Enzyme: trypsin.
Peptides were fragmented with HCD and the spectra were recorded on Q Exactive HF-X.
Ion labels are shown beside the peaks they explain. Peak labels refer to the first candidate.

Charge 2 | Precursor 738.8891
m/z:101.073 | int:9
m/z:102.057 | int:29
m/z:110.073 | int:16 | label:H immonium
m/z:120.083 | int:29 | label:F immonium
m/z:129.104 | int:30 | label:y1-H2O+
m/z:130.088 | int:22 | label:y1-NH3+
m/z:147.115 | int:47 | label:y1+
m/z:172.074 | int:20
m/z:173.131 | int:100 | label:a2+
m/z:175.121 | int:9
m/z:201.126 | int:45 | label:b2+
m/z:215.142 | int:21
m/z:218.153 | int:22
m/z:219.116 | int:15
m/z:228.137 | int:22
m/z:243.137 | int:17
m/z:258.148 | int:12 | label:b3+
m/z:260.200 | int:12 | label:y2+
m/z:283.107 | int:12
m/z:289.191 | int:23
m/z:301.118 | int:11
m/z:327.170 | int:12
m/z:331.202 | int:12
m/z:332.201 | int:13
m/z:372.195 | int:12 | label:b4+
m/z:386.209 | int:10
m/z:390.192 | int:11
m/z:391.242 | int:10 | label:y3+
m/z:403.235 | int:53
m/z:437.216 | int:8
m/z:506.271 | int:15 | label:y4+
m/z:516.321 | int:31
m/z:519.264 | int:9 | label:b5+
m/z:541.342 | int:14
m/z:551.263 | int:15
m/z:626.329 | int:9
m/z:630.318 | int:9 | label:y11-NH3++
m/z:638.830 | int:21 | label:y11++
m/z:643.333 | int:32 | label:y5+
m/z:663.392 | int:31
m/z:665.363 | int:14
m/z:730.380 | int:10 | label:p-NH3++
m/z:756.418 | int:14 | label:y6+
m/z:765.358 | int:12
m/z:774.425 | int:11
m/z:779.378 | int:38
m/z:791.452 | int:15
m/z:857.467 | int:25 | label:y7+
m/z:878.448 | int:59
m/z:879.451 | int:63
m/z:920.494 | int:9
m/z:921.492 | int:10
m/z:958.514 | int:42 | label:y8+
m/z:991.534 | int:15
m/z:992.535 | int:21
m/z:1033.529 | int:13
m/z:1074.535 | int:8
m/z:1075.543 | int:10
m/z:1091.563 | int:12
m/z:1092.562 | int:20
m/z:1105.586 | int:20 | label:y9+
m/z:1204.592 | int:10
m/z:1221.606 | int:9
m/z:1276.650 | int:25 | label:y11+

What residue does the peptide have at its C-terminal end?
It is lysine (K).

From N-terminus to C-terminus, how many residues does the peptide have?
13 residues.

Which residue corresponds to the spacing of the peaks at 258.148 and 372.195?
The peaks are 114.047 apart, matching asparagine (N) with residue mass 114.043.

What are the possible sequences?
SLGNFTTIHDMLK
ID confidence: very high, 99%
Next best: none in contention
Likely also present: LGEHNIDVLEGNEQFINAAK (3+, m/z 737.72): 218.153: y2+, 289.191: y3+, 403.235: y4+, 516.321: y5+, 551.263: b5+, 663.392: y6+, 779.378: b7+, 791.452: y7+, 878.448: b8+, 920.494: y8+, 991.534: b9+, 1091.563: y10+